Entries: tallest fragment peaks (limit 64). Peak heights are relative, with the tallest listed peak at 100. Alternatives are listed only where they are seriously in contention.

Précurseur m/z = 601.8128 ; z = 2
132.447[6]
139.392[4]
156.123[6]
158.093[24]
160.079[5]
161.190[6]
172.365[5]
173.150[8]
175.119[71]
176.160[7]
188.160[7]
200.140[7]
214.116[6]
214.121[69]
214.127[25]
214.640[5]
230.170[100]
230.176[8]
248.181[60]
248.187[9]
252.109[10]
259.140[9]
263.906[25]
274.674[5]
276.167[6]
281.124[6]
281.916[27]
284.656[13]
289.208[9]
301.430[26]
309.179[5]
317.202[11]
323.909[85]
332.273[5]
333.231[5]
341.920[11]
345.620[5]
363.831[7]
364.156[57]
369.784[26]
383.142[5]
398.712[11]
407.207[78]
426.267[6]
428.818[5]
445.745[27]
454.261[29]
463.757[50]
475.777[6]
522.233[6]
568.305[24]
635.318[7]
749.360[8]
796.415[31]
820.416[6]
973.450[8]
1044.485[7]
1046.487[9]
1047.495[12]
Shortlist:
  [+229.1629]-SHNLDMTR (high)
Cleavages seen: 7 of 7
Source protein: Cathepsin E (Ctse, P70269)
Location: 49-56
Protein's organism: Mus musculus
Order not fixed by the main ion series: none
Ions assigned: 230.170 = whole tag; 407.207 = y3; 175.119 = y1; 796.415 = b5; 454.261 = b2; 568.305 = b3; 158.093 = y1-NH3; 317.202 = b1; 398.712 = b5++; 289.208 = a1; 259.140 = y2-NH3; 749.360 = y6; 635.318 = y5; 522.233 = y4; 276.167 = y2; 426.267 = a2

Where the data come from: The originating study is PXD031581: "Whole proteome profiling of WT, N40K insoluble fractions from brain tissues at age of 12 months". Taxonomy: Mus musculus. Sample details: run type: fraction series; material: hippocampus; time: 12 months of age; extract: RIPA-insoluble fraction (8 M urea, 2% SDS); tmt mix: wild type and N40K transgenic; fraction: 34. The proteins had been digested by trypsin. Recorded with HCD fragmentation (instrument: Q Exactive HF).